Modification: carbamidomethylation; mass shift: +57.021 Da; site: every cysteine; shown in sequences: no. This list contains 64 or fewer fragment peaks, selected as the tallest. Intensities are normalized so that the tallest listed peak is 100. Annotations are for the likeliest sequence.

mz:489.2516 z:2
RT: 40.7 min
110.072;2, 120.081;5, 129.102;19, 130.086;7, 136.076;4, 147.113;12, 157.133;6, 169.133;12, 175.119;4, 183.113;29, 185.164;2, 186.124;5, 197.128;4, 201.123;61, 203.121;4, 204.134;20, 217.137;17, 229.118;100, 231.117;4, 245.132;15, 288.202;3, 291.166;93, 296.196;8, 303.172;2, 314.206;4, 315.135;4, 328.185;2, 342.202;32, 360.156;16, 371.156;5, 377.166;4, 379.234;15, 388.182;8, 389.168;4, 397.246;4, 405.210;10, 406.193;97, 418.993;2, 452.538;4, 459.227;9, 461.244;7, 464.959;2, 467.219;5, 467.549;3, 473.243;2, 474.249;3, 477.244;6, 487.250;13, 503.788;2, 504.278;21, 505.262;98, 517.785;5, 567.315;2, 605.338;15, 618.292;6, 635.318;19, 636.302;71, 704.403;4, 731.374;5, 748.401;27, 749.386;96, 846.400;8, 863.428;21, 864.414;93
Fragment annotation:
129.102	y1-H2O
130.086	y1-NH3
147.113	y1
186.124	y2-H2O
201.123	a2
203.121	int(MV-CO)
204.134	y2
217.137	int(LM-CO)
229.118	b2
231.117	int(MV)
245.132	int(LM)
291.166	y3
314.206	a3
342.202	b3
360.156	int(DLM)
388.182	y4-H2O
389.168	y4-NH3
406.193	y4
459.227	int(DLMV)
473.243	b4
487.250	y5-H2O
505.262	y5
618.292	y6-H2O
636.302	y6
731.374	y7-H2O
749.386	y7
846.400	y8-H2O
864.414	y8
Assignment: IDLMVN[Deamidated]SGK - 99%
Modifications: deamidation on N6 | Calculated monoisotopic mass: 976.4899 Da | Mass error: -1.3 ppm | Intensity explained: 77% | Bonds covered: 8 of 8 | From protein: Tubulin epsilon chain (TUBE1, Q9UJT0) | Residues: 221-229 | Measured neutral mass: 976.489 Da

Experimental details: Sample: Homo sapiens. The proteins had been digested by trypsin. Method used for fragmentation: HCD.